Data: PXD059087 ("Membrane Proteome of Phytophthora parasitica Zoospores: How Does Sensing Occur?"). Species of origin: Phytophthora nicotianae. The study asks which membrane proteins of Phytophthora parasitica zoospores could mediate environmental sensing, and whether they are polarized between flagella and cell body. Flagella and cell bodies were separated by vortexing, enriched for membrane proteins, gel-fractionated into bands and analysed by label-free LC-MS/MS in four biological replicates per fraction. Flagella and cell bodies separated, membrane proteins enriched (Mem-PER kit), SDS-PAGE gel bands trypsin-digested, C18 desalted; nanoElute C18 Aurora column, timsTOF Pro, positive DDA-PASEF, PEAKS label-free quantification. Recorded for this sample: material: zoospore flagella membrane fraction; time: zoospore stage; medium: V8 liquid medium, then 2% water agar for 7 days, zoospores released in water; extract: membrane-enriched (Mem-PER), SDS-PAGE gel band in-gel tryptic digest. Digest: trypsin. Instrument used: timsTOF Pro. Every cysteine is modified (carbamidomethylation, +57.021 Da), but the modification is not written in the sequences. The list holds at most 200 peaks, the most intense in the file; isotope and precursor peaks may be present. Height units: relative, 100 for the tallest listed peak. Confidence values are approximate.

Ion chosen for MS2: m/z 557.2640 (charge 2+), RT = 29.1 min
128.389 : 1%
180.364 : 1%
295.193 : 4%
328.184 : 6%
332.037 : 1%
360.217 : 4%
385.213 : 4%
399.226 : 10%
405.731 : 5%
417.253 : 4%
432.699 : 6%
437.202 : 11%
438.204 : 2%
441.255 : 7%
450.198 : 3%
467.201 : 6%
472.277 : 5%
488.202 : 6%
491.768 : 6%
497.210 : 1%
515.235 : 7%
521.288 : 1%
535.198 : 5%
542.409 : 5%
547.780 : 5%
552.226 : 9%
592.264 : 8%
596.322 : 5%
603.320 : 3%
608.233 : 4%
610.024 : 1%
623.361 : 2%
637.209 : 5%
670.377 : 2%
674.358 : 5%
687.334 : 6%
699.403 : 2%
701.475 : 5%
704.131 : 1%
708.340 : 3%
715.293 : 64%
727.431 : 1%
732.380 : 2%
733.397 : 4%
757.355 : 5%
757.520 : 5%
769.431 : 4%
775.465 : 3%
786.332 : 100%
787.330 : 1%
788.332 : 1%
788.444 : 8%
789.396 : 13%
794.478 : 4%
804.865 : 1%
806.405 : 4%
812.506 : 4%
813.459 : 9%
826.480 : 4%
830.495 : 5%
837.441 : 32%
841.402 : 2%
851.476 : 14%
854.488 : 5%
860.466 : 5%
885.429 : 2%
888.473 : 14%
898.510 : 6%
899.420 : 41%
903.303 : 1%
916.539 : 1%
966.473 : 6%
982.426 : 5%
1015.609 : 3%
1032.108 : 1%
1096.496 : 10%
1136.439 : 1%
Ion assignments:
786.332 → y6
715.293 → y5
899.420 → y7
437.202 → y3
399.226 → b4
552.226 → y4
535.198 → y4-NH3
438.204 → y3+i
787.330 → y6+i
Rank 1: DVIAYDMMR 90%
Mods: none
Elemental formula: C47H76N12O15S2
Calculated mass: 1112.4995 Da
Matched intensity: 43%
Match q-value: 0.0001